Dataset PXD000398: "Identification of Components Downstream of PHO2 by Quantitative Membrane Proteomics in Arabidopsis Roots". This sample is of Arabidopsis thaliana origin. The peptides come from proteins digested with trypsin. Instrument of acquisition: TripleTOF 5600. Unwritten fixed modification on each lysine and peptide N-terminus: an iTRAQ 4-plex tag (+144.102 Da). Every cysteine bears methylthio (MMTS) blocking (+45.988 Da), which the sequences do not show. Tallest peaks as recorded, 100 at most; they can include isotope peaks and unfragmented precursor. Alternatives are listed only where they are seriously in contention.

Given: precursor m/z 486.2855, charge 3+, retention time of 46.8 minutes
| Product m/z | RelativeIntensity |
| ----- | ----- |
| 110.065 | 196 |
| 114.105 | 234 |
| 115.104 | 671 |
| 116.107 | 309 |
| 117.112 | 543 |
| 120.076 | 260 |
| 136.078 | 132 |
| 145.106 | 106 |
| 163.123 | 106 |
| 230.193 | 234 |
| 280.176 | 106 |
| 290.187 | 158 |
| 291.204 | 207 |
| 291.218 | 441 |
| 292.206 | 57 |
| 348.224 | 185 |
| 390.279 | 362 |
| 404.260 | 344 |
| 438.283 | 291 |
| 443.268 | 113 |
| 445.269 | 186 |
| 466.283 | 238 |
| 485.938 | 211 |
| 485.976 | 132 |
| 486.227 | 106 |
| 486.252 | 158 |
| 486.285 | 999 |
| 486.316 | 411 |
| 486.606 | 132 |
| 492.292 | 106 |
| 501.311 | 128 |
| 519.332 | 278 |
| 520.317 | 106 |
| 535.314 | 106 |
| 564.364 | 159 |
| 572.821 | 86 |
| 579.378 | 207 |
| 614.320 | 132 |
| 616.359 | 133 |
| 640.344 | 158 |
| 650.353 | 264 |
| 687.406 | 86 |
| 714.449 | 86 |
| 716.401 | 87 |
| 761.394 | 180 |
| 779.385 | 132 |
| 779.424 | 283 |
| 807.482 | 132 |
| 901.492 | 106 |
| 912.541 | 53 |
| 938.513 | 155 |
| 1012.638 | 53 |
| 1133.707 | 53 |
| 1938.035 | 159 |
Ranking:
  LAHLVEMEVK (prob. 0.99)
Chemical formula: C60[13C]6H113N15[15N]2O17S | Calculated monoisotopic mass: 1455.8363 Da | Error: -1.1 ppm | Intensity explained: 50% | Bond coverage: 7 of 9 | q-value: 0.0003 | Species: Arabidopsis thaliana | Order not shown by the fragments: L1-H3
Assigned peaks: 114.105: reporter ion, 115.104: reporter ion, 116.107: reporter ion, 117.112: reporter ion, 290.187: b4++, 291.218: y1, 390.279: y2, 466.283: b3, 486.285: p+++, 501.311: y3-H2O, 519.332: y3, 579.378: b4, 650.353: y4, 761.394: y5-H2O, 779.424: y5, 807.482: b6, 938.513: b7